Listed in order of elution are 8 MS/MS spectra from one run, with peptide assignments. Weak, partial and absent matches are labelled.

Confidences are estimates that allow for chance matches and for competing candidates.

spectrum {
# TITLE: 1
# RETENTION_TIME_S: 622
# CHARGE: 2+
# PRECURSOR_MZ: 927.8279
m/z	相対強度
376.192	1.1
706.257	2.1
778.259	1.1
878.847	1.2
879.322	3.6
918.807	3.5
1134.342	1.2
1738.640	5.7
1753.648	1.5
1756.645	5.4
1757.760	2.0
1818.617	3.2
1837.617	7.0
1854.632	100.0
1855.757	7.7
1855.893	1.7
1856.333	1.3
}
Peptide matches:
1. NQGGYGGSSS[+79.9663]SSSY[+79.9663]GSGR | 10%
2. NQGGYGGSSSS[+79.9663]SSY[+79.9663]GSGR | 10%
3. NQGGYGGSSSSS[+79.9663]SY[+79.9663]GSGR | 5%
4. NQGGYGGSS[+79.9663]SSSSY[+79.9663]GSGR | 5%
Interpreted peaks, assuming the first: 376.192 [y4], 706.257 [y6], 778.259 [y15^2], 878.847 [precursor-98^2], 918.807 [precursor-18^2], 1134.342 [y10], 1854.632 [precursor]

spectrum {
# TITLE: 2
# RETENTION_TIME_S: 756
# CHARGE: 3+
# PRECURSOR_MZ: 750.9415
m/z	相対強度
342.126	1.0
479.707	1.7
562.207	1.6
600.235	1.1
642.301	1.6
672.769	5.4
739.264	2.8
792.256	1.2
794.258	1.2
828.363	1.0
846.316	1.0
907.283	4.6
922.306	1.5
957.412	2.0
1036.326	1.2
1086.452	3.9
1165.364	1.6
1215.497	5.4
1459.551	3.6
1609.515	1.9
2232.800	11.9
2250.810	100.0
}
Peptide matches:
1. KFNHDGEEEEEDDDY[+79.9663]GSR | 85%
Interpreted peaks: 562.207 [y4], 642.301 [b5], 672.769 [b11^2], 792.256 [y6], 828.363 [b7], 907.283 [y7], 922.306 [y15-18^2], 957.412 [b8], 1036.326 [y8], 1086.452 [b9], 1165.364 [y9], 1215.497 [b10], 1459.551 [b12], 1609.515 [y13], 2250.810 [precursor]

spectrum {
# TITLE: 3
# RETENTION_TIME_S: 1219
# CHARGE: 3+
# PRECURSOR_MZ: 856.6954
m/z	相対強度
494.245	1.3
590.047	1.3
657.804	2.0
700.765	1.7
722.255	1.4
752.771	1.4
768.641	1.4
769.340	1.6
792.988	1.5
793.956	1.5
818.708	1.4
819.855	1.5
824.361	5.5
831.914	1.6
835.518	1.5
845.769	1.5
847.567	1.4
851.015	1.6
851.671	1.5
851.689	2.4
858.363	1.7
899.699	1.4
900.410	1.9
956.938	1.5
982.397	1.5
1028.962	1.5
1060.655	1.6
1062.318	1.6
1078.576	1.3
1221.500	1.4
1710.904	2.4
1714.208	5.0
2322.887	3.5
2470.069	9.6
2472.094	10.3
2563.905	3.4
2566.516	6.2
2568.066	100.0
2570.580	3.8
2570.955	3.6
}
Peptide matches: unidentified

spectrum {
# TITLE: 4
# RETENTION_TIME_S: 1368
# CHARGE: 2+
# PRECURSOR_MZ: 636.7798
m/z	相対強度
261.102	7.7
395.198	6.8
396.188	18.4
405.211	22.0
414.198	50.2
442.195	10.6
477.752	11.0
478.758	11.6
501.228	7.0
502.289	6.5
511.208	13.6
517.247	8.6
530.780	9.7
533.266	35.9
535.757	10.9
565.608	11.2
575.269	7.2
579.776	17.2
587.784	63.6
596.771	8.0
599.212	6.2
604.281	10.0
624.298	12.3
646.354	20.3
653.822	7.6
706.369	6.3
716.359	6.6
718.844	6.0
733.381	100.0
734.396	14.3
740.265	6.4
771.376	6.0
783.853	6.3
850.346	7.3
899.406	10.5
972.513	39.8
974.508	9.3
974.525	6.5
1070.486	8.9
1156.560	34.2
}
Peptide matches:
1. DSGS[+79.9663]ISLQETR | 98%
Interpreted peaks: 405.211 [y3], 442.195 [b5-98], 533.266 [y4], 535.757 [y9^2], 587.784 [precursor-98^2], 646.354 [y5], 716.359 [y6-17], 733.381 [y6], 850.346 [b8-18], 899.406 [b9-98], 972.513 [y9-98], 1070.486 [y9]

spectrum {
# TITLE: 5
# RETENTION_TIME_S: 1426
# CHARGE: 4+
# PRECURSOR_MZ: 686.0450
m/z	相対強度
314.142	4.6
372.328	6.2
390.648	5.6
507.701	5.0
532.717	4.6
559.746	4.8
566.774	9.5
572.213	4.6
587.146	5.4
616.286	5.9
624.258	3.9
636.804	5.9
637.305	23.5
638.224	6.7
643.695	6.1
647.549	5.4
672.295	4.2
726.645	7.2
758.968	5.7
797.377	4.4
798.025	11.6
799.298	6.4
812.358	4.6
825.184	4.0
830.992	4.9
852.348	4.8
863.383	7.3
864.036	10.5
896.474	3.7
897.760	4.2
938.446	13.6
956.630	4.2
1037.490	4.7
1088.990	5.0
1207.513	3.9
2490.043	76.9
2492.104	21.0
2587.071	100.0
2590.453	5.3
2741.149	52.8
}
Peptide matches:
1. GPPPTDPY[+79.9663]GRPPPYDRGDY[+79.9663]GPPGR | 25%
2. GPPPTDPY[+79.9663]GRPPPY[+79.9663]DRGDYGPPGR | 20%
3. GPPPTDPYGRPPPY[+79.9663]DRGDY[+79.9663]GPPGR | 10%
Interpreted peaks, assuming the first: 559.746 [b10^2], 812.358 [y14^2], 2490.043 [y21], 2587.071 [y22], 2741.149 [precursor]

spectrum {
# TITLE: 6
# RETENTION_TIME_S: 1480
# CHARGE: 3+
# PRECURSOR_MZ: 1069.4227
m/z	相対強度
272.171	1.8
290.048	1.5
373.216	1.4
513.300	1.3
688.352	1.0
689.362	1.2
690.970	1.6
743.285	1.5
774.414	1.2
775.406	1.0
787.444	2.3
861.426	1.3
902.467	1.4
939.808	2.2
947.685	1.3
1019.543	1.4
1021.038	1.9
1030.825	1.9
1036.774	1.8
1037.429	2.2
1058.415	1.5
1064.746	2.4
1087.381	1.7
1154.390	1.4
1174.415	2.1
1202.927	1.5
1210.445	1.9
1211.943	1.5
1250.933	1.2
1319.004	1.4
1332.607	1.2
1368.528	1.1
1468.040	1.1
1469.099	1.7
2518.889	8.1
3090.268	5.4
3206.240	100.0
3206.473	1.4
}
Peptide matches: no peptide assigned

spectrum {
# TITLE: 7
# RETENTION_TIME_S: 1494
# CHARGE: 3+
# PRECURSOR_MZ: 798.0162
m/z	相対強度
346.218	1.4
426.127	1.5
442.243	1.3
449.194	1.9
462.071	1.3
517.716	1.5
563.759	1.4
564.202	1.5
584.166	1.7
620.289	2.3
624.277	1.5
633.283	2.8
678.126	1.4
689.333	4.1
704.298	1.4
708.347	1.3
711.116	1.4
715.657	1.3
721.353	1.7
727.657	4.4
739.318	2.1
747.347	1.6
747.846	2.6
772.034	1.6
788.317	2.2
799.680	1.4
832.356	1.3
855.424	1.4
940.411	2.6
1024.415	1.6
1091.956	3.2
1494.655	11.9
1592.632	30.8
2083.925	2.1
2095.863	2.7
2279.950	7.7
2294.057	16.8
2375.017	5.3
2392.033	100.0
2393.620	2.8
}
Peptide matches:
1. IPSTENSS[+79.9663]QEISVEERT[+79.9663]PTK | 45%
2. IPSTENSS[+79.9663]QEISVEERTPT[+79.9663]K | 10%
3. IPS[+79.9663]TENSSQEISVEERT[+79.9663]PTK | 10%
4. IPSTENSSQEIS[+79.9663]VEERT[+79.9663]PTK | 5%
Interpreted peaks, assuming the first: 563.759 [y9^2], 832.356 [y13^2], 940.411 [y7], 1024.415 [b9], 2083.925 [y18-98], 2392.033 [precursor]

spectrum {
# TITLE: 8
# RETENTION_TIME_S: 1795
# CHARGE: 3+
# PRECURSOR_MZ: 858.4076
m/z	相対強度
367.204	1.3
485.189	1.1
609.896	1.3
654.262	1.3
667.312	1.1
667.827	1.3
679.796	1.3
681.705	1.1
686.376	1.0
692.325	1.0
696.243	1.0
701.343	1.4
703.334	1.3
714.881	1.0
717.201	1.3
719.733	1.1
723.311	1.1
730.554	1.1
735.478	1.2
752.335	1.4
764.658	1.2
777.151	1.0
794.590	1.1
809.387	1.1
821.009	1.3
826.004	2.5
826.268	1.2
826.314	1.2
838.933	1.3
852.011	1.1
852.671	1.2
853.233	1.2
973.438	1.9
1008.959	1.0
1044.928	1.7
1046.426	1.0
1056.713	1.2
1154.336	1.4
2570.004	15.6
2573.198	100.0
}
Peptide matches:
1. GKEELAEAEIIKDSPDS[+79.9663]PEPPNK | 35%
2. GKEELAEAEIIKDS[+79.9663]PDSPEPPNK | 20%
Interpreted peaks, assuming the first: 752.335 [y13^2], 973.438 [y17^2], 1008.959 [y18^2], 2573.198 [precursor]

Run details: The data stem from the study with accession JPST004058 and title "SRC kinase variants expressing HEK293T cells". The sample derives from Homo sapiens. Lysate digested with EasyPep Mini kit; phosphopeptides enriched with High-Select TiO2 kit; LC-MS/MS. The sample: strain: HEK293T; material: cell lysate; extract: TiO2 phosphopeptide enrichment. Protease used: trypsin.